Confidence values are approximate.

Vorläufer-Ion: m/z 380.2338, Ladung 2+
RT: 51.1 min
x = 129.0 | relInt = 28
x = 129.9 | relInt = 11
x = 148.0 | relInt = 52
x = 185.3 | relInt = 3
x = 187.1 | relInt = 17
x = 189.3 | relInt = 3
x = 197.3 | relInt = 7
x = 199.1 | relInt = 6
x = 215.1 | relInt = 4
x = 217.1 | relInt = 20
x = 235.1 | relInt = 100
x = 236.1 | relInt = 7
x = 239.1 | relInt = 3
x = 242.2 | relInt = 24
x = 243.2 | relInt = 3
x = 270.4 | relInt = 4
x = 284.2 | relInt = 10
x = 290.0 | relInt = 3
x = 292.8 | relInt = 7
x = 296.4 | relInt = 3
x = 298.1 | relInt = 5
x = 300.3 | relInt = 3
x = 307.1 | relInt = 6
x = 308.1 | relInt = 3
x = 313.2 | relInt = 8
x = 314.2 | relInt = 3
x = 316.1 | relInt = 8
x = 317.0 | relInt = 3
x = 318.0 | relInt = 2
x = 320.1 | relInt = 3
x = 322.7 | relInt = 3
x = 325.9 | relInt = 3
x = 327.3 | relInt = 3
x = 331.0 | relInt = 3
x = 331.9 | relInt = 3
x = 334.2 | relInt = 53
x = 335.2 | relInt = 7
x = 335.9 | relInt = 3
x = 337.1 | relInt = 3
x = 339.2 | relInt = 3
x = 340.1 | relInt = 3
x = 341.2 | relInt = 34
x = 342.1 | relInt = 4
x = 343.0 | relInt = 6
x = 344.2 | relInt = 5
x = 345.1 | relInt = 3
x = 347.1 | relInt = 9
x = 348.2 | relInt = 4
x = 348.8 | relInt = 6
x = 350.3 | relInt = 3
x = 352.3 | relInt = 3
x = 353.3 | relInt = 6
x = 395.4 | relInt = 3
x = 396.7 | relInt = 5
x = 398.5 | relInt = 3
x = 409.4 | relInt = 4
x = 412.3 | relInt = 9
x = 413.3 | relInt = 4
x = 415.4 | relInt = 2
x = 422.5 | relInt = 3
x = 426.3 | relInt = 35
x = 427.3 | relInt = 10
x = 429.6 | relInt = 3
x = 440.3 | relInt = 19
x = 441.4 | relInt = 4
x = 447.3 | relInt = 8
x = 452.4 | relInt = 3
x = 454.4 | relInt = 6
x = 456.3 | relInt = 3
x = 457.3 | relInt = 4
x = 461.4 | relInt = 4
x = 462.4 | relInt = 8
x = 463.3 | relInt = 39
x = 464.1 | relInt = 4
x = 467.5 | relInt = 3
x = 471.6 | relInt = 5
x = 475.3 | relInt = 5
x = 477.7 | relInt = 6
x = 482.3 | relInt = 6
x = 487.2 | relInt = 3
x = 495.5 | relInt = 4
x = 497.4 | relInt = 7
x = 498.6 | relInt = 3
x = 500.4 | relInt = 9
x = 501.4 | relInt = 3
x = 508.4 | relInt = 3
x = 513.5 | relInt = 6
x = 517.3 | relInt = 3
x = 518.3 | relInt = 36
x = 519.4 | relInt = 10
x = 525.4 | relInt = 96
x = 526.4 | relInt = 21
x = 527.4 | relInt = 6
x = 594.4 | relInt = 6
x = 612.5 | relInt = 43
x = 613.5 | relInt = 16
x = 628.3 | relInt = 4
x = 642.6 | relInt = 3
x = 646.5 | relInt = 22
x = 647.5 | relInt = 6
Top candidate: IKAIVSE [99%]
Modified residues: none
Matched intensity: 55%
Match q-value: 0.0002
Source protein: 26S proteasome regulatory subunit 4 homolog (mts2, P36612)
Taxon: Schizosaccharomyces pombe
Residues the ladder does not order: none
Peaks accounted for:
m/z 148.0: y1+
m/z 217.1: y2-H2O+
m/z 235.1: y2+
m/z 242.2: b2+
m/z 313.2: b3+
m/z 316.1: y3-H2O+
m/z 334.2: y3+
m/z 426.3: b4+
m/z 427.3: b4+ isotope
m/z 447.3: y4+
m/z 508.4: b5-NH3+
m/z 518.3: y5+
m/z 519.4: y5+ isotope
m/z 525.4: b5+
m/z 526.4: b5+ isotope
m/z 594.4: b6-H2O+
m/z 612.5: b6+
m/z 613.5: b6+ isotope
m/z 646.5: y6+
m/z 647.5: y6+ isotope

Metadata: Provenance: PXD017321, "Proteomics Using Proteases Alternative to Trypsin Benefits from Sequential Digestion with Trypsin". The sample analysed here came from Schizosaccharomyces pombe OY26. The sample: strain: oy26; material: whole cell lysate; extract: in-gel digest with GluC. Digestion: Glu-C. Spectra were recorded on LTQ Orbitrap Elite using CID fragmentation. Low-resolution MS/MS; allow 0.5 m/z on fragment masses.